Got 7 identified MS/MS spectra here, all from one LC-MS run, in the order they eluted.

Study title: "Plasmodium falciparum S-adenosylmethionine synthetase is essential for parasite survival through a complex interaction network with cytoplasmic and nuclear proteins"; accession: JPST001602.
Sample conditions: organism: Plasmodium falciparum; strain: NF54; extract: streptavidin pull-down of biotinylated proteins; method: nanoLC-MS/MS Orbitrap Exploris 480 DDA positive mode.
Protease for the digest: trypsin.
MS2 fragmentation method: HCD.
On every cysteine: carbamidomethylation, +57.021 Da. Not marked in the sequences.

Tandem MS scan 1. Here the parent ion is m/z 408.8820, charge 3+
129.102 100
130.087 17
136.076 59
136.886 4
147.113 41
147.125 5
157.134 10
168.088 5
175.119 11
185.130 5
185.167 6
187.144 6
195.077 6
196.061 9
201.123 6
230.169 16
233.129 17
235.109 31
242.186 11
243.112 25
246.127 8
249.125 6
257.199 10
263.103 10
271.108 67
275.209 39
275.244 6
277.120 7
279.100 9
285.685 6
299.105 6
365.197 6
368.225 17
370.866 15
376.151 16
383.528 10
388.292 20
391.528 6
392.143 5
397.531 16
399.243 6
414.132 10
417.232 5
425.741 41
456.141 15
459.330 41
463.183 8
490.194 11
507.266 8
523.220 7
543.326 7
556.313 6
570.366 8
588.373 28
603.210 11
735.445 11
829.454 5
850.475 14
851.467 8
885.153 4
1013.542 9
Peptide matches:
- NPYDFEAIKK	high, 99%
Bond coverage: 9 of 9; Order not shown by the fragments: none
What each peak is:
129.102 → y1-18
136.076 → Y immonium
459.330 → y4
425.741 → y7(2+)
147.113 → y1
275.209 → y2
235.109 → internal DF-28
588.373 → y5
388.292 → y3
130.087 → y1-17
368.225 → y6(2+)
376.151 → internal PYD
230.169 → y4(2+)
370.866 → y9(3+)
850.475 → y7
242.186 → internal IK
735.445 → y6
490.194 → b4
263.103 → internal DF
157.134 → internal AI-28
257.199 → y2-18
279.100 → internal YD
1013.542 → y8
463.183 → internal DFEA
570.366 → y5-18
507.266 → y8(2+)
277.120 → internal FE
523.220 → internal PYDF
195.077 → b2-17
285.685 → y5-18(2+)
249.125 → internal FE-28
185.130 → internal AI

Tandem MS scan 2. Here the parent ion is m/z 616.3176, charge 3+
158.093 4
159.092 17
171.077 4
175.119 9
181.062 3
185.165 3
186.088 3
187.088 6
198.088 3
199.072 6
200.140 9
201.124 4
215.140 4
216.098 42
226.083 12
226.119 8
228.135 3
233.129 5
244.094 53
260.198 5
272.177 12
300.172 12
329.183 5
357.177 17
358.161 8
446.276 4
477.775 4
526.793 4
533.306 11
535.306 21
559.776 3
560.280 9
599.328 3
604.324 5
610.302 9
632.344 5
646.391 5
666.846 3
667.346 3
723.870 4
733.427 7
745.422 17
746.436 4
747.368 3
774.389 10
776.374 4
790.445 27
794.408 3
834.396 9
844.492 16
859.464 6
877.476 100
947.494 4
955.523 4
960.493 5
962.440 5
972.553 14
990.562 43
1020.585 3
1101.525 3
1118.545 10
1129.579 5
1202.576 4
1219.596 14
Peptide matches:
- IWTNITGNLSDKENNK	high, 99%
Bond coverage: 9 of 15; Order not shown by the fragments: I1-W2, G7-N8, K12-K16
What each peak is:
159.092 → W immonium
1219.596 → y11
272.177 → a2
300.172 → b2
774.389 → y14(2+)
1118.545 → y10
610.302 → y11(2+)
834.396 → y7
632.344 → y5
1202.576 → y11-17
947.494 → y8
723.870 → y13(2+)
747.368 → y6
559.776 → y10(2+)
667.346 → y12(2+) M+1
666.846 → y12(2+)
1101.525 → y10-17

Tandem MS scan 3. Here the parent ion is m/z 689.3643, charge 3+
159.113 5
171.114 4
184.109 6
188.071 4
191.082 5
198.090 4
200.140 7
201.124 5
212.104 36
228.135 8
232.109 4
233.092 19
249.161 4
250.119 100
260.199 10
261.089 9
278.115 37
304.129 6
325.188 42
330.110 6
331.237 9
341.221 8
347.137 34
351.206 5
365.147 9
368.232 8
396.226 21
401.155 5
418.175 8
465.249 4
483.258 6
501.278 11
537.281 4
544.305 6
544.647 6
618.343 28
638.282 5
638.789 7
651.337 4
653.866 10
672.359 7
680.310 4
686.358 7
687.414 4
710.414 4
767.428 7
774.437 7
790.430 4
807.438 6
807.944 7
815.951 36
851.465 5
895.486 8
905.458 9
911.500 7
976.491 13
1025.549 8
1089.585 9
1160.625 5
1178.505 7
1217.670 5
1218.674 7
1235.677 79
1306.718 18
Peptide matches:
- NYSAPNLAPLNHSQIDAIK	high, 99%
Bond coverage: 13 of 18; Order not shown by the fragments: N1-Y2, P9-L10, Q14-D16, I18-K19
What each peak is:
250.119 → a2
1235.677 → y11
325.188 → internal PNL
278.115 → b2
815.951 → y15(2+)
212.104 → internal PN
347.137 → b3-18
618.343 → y11(2+)
396.226 → internal APNL
1306.718 → y12
260.199 → y2
653.866 → y12(2+)
261.089 → b2-17
331.237 → y3
365.147 → b3
1025.549 → y9
228.135 → internal NL
418.175 → b4-18
767.428 → y14(2+)
774.437 → y7
1218.674 → y11-17
807.944 → y15-17(2+) M+1
200.140 → internal NL-28
911.500 → y8
184.109 → internal PN-28
807.438 → y15-17(2+)
1217.670 → y11-18
851.465 → y16(2+)
687.414 → y6
710.414 → y13(2+)

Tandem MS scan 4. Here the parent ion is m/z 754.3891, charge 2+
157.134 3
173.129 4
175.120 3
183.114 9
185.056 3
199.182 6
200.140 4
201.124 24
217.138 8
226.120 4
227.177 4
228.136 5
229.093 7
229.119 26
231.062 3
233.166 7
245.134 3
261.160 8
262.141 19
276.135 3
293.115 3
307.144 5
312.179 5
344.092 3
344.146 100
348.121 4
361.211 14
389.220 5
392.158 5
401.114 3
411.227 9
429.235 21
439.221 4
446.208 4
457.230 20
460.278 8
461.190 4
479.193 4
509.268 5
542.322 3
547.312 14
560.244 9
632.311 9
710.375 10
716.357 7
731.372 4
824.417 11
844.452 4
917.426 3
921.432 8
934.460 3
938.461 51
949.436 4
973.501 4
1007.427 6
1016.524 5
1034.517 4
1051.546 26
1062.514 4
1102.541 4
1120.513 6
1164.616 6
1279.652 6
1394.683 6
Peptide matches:
- LDDLINNYSVVDK	high, 99%
Bond coverage: 11 of 12; Order not shown by the fragments: D12-K13
What each peak is:
344.146 → b3
938.461 → y8
229.119 → b2
1051.546 → y9
201.124 → a2
429.235 → a4
457.230 → b4
262.141 → y2
547.312 → y5
361.211 → y3
824.417 → y7
710.375 → y6
921.432 → y8-17
460.278 → y4
229.093 → internal NN
199.182 → internal LI-28
1394.683 → y12
1279.652 → y11
392.158 → internal NNY
228.136 → internal IN
227.177 → internal LI
1034.517 → y9-17
479.193 → internal NNYS
439.221 → b4-18
200.140 → internal IN-28
231.062 → internal DD

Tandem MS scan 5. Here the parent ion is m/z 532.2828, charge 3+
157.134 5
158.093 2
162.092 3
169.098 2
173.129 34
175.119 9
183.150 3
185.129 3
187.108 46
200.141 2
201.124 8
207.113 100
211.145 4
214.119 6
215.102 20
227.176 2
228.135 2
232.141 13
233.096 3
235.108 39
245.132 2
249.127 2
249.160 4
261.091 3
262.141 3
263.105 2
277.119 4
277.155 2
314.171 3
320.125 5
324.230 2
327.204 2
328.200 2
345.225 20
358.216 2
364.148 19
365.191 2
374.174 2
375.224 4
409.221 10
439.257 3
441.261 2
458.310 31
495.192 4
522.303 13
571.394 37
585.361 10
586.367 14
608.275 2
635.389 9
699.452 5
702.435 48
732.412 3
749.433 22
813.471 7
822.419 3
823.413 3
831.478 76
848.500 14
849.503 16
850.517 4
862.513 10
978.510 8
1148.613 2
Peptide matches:
- IADFGLGVYDHFLK	fairly high, 90%
Bond coverage: 4 of 13; Order not shown by the fragments: I1-A2, D3-F4, G5-L6, G7-V8, Y9-K14
What each peak is:
978.510 → y8
157.134 → a2
822.419 → y6
185.129 → b2
1148.613 → y10
Probably co-isolated: DVVNLLSFR (2+), giving y1 175.119, b2 215.102, b3 314.171, y3 409.221, y4 522.303, y5 635.389, y6 749.433, y7 848.500

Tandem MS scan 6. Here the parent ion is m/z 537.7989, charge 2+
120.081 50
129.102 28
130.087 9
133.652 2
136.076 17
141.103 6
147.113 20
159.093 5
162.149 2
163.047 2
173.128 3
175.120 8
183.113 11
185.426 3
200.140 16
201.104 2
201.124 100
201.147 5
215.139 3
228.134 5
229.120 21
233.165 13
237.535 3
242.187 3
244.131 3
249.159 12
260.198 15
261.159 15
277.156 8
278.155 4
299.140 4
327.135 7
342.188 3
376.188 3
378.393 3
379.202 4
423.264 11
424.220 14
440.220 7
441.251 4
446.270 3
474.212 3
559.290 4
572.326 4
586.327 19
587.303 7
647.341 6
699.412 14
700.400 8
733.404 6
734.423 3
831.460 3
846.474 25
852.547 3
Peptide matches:
- DLFIYYIK	high, 99%
Bond coverage: 6 of 7; Order not shown by the fragments: D1-L2
What each peak is:
201.124 → a2
120.081 → F immonium
129.102 → y1-18
846.474 → y6
229.120 → b2
147.113 → y1
586.327 → y4
136.076 → Y immonium
260.198 → y2
261.159 → internal LF
699.412 → y5
233.165 → internal LF-28
249.159 → internal IY-28
423.264 → y3
130.087 → y1-17
277.156 → internal IY
327.135 → internal YY
440.220 → internal IYY
299.140 → internal YY-28
376.188 → b3
242.187 → y2-18

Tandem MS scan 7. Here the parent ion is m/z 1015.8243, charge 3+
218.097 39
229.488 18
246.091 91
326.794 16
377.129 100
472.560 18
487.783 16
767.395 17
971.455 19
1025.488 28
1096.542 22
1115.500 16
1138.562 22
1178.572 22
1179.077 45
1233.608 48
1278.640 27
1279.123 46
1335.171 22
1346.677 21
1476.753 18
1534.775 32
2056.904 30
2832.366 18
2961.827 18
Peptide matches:
- NMMLSISLVDDEYSTLHSEITNEYLK	fairly high, 90%
Bond coverage: 11 of 25; Order not shown by the fragments: N1-M2, S5-I6, S7-V9, D11-Y13, S14-T15, S18-I20, T21-K26
What each peak is:
377.129 → b3
246.091 → b2
1233.608 → y10
1179.077 → y20(2+) M+1
218.097 → a2
1534.775 → y13
2056.904 → y17
1278.640 → y22(2+)
1096.542 → y9
1335.171 → y23(2+)
1178.572 → y20(2+)
1346.677 → y11
971.455 → y16(2+)
767.395 → y6